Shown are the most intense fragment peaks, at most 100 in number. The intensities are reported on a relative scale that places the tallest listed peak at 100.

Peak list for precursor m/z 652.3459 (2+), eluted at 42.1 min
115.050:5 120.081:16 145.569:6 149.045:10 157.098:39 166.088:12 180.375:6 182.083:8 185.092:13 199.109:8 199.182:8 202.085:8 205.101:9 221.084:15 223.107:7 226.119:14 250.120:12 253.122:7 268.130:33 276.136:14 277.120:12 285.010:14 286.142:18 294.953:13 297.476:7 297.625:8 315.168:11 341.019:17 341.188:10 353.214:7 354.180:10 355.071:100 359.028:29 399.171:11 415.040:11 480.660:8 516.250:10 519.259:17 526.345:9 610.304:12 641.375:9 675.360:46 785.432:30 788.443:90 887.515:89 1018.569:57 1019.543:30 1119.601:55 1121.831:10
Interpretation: SPTMVLRPQQF
Probability: 99%
Intensity explained: 59%
Bonds covered: 7 of 10
Neutral mass: 1302.677 Da
Annotated peaks: 166.088 is y1, 519.259 is y4, 675.360 is y5, 788.443 is y6, 887.515 is y7, 1018.569 is y8, 1119.601 is y9, 185.092 is b2, 286.142 is b3, 516.250 is b5, 785.432 is b7, 276.136 is y2-H2O, 277.120 is y2-NH3, 268.130 is b3-H2O, 399.171 is b4-H2O, 157.098 is a2, 199.109 is internal PT, 226.119 is internal PQ, 354.180 is internal PQQ, 120.081 is immonium F

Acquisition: The sample derives from Homo sapiens. Precursor fragmentation: HCD.